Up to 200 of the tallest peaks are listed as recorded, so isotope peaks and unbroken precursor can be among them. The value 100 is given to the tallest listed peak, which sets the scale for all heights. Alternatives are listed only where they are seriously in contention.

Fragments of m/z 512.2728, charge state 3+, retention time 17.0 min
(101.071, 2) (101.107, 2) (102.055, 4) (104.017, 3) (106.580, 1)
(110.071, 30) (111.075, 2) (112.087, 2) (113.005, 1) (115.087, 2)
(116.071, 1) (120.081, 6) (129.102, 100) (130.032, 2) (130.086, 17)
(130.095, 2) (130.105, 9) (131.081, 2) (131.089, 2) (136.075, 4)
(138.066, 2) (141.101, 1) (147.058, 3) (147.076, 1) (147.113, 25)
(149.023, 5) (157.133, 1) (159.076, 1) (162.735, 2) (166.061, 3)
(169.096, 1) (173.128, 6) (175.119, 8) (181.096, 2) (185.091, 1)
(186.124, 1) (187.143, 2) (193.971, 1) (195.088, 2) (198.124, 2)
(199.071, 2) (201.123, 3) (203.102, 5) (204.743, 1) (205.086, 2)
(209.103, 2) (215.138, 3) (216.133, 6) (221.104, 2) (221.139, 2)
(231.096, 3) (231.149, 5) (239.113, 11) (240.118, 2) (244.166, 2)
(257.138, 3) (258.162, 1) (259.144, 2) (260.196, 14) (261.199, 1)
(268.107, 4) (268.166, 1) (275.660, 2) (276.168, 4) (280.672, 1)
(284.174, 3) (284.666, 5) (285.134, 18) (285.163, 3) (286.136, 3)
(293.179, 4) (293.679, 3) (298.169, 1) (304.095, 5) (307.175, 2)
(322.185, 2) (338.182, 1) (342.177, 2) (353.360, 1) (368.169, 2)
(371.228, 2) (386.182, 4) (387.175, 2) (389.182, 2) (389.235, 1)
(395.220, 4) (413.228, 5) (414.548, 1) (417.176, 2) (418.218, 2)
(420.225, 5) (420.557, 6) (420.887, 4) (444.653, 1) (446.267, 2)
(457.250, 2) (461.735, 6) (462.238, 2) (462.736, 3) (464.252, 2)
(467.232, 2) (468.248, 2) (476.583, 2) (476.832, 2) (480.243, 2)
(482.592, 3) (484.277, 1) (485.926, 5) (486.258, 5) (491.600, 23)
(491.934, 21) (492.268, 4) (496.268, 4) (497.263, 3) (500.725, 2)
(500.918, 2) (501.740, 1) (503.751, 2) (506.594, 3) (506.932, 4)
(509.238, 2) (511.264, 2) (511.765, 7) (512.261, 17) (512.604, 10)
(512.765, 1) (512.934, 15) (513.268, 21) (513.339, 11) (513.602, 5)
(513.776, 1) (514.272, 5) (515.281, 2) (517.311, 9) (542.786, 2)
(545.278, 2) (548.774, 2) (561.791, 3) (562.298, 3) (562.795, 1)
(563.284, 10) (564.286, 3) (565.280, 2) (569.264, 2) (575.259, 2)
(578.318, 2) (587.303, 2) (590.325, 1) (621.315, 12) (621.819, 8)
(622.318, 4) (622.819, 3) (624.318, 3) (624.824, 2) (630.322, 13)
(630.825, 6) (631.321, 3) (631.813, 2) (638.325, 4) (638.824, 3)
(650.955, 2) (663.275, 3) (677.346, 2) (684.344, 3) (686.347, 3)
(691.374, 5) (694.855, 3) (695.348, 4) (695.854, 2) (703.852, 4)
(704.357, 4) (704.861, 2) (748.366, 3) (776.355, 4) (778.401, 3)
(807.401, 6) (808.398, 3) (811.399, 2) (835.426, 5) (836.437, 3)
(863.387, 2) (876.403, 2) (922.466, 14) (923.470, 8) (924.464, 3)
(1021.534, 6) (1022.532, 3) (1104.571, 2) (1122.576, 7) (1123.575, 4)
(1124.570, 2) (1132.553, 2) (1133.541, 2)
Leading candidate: KFHTVSGSKC[+71.0371]EIK
Assignment confidence: 75%
Neutral mass: 1533.797 Da
Peak assignments:
m/z 129.10: y1-18
m/z 110.07: immonium H
m/z 147.11: y1
m/z 130.09: y1-17
m/z 922.47: y8
m/z 260.20: y2
m/z 630.32: y11(2+)
m/z 621.32: y11-18(2+)
m/z 563.28: y4
m/z 621.82: y11-18(2+)+i
m/z 923.47: y8+i
m/z 1122.58: y10
m/z 630.83: y11(2+)+i
m/z 1021.53: y9
m/z 461.74: y8(2+)
m/z 120.08: immonium F
m/z 835.43: y7
m/z 413.23: b3
m/z 691.37: y5
m/z 622.32: y11-18(2+)+2i
m/z 704.36: y12(2+)+i
m/z 386.18: FHT internal
m/z 276.17: b2
m/z 1123.58: y10+i
m/z 695.35: y12-17(2+)
m/z 395.22: b3-18
m/z 506.93: precursor-17(3+)+i
m/z 102.06: immonium E
m/z 496.27: b4-18
m/z 703.85: y12(2+)
m/z 622.82: y11-18(2+)+3i
m/z 564.29: y4+i
m/z 561.79: y10(2+)
m/z 631.32: y11(2+)+2i
m/z 836.44: y7+i
m/z 506.59: precursor-17(3+)
m/z 686.35: b12-17(2+)
m/z 694.86: b12(2+)
m/z 778.40: y6
m/z 1022.53: y9+i
m/z 368.17: FHT-18 internal
m/z 307.18: b5(2+)
m/z 371.23: y3-18
m/z 704.86: y12(2+)+2i
m/z 695.85: y12-17(2+)+i
m/z 1124.57: y10+2i
m/z 565.28: b10-17(2+)
m/z 259.14: b2-17
m/z 101.11: a1
m/z 462.24: y8(2+)+i
m/z 545.28: y4-18
m/z 418.22: y7(2+)
m/z 111.08: immonium H+i
m/z 1104.57: y10-18
m/z 417.18: C[+71.0371]EI internal
m/z 342.18: b6-17(2+)
m/z 261.20: y2+i
m/z 258.16: b2-18
m/z 389.24: y3
m/z 338.18: HTV internal
m/z 298.17: b5-18(2+)

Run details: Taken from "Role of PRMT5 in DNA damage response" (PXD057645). Sampled organism(s): Homo sapiens. The study examines PRMT5, a symmetric arginine dimethyltransferase, and its interacting nuclear and mitochondrial proteins in human cells, and evaluates arginine methylation of these partners. The digesting enzyme was trypsin. Acquired on Orbitrap Exploris 240 with HCD.